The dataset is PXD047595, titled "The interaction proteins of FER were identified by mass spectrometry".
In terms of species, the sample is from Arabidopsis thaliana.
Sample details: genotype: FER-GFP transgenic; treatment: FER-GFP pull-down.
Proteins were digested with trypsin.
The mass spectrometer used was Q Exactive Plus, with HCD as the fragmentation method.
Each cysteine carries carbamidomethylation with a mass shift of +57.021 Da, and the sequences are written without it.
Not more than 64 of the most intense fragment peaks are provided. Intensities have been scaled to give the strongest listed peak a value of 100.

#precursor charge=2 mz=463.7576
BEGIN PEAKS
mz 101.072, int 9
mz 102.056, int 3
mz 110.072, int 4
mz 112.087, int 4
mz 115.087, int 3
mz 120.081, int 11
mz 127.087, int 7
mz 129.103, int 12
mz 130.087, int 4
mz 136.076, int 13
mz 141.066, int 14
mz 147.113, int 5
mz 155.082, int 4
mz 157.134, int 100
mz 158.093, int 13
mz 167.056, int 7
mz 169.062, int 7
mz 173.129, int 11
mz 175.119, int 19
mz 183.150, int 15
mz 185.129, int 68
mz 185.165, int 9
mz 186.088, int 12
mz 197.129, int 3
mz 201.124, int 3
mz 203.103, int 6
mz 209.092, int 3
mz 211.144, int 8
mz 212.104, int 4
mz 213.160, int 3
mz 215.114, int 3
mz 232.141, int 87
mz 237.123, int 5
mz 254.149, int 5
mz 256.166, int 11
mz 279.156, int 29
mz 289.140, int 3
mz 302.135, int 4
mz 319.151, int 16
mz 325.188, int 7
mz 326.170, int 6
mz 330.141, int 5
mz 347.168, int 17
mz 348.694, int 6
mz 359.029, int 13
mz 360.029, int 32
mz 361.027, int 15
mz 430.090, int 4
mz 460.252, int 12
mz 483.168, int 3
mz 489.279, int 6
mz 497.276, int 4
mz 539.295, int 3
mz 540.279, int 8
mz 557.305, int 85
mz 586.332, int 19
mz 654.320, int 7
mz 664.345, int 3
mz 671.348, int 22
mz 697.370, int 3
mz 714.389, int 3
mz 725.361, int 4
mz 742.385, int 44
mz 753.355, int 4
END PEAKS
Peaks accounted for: y1 +R at 175.12 | y2 +G at 232.14 | y3 +D at 347.17 | y4 +I at 460.25 | y5 +P at 557.31 | y5 2+ at 279.16 | y6 +N at 671.35 | y7 +A at 742.39 | b2 +AL at 185.13 | b3 +A at 256.17 | y1-NH3 at 158.09 | y2-NH3 at 215.11 | y3-NH3 at 330.14 | y5-H2O at 539.30 | y5-NH3 at 540.28 | y6-NH3 at 654.32 | y7-NH3 at 725.36 | a2 at 157.13 | internal PI-CO at 183.15 | internal AN at 186.09 | internal PI at 211.14 | internal NP at 212.10 | internal NPI at 325.19 | internal PID at 326.17 | immonium R-NH3 at 112.09
Proposed sequence: ALANPIDGR (0.99)
Modifications: none
Molecular formula: C39H67N13O13
Theoretical neutral mass: 925.4981 Da
Error: +2.7 ppm
Matched intensity: 67%
Bonds covered: 7 of 8
Protein's organism: Arabidopsis thaliana
Observed mass: 925.501 Da
Peptide ends: one end was not made by the enzyme